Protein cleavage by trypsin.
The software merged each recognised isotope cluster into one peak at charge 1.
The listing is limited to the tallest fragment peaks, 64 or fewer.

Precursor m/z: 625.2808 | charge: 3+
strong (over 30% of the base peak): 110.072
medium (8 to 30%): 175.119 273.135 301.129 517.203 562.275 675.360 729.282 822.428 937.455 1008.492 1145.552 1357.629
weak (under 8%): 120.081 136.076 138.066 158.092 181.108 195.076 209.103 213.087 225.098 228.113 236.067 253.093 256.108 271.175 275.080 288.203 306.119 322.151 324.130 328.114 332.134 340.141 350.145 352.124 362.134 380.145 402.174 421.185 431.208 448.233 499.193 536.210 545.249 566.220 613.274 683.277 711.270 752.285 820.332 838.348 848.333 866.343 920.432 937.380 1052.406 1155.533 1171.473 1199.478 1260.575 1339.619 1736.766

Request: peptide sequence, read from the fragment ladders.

Precursor record: m/z 625.2808 | charge 3+ | neutral mass 1872.821 Da.

Reading the y ions from the C-terminus, with water plus a proton (19.018) as the start:
y1 175.119: +156.101 = R
y2 288.203: +113.084 = L/I
y3 448.233: +160.030 = C(+57.02)
y4 562.275: +114.042 = N
y5 675.360: +113.085 = L/I
y6 822.428: +147.068 = F
y7 937.455: +115.027 = D
y8 1008.492: +71.037 = A
y9 1145.552: +137.060 = H
y10 1260.575: +115.023 = D
y11 1357.629: +97.054 = P
y? 1736.766: +379.137 = a gap, not read here
Gap from the last y ion to MH+: 137.06 = H

b series read N-terminus first; origin at a proton (1.007):
b2 301.129: +300.122 = a mass that would fit H + Y, or N + W
b3 402.174: +101.045 = T
b4 517.203: +115.029 = D
b6 729.282: +212.079 = a mass that would fit D + P
b7 866.343: +137.061 = H
b8 937.380: +71.037 = A
b9 1052.406: +115.026 = D
b10 1199.478: +147.072 = F

The complement of y 1736.766 lies 163.06 from b 301.129: Y

The spectrum matches HYTDPDHADFLNC(+57.02)IR, whose calculated mass is 1872.821 Da. The ladders do not distinguish L from I.

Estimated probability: 0.99
Labelled peaks: {"110.072": "imm(H)", "120.081": "imm(F)", "136.076": "imm(Y)", "158.092": "y1-NH3+", "175.119": "y1+", "181.108": "internal-HA-CO", "209.103": "internal-HA", "213.087": "internal-DP", "225.098": "internal-DH-CO", "253.093": "internal-DH", "271.175": "y2-NH3+", "273.135": "a2+", "275.080": "internal-NC(+57.02)", "288.203": "y2+", "301.129": "b2+", "324.130": "internal-DHA", "328.114": "internal-DPD", "350.145": "internal-PDH", "362.134": "internal-YTD-H2O", "380.145": "internal-YTD", "402.174": "b3+", "421.185": "internal-PDHA", "431.208": "y3-NH3+", "448.233": "y3+", "499.193": "b4-H2O+", "517.203": "b4+", "536.210": "internal-PDHAD", "545.249": "y4-NH3+", "562.275": "y4+", "675.360": "y5+", "683.277": "internal-PDHADF", "711.270": "b6-H2O+", "729.282": "b6+", "822.428": "y6+", "838.348": "a7+", "848.333": "b7-H2O+", "866.343": "b7+", "920.432": "y7-NH3+", "937.380": "b8+", "937.455": "y7+", "1008.492": "y8+", "1052.406": "b9+", "1145.552": "y9+", "1171.473": "a10+", "1199.478": "b10+", "1260.575": "y10+", "1339.619": "y11-H2O+", "1357.629": "y11+", "1736.766": "y14+"}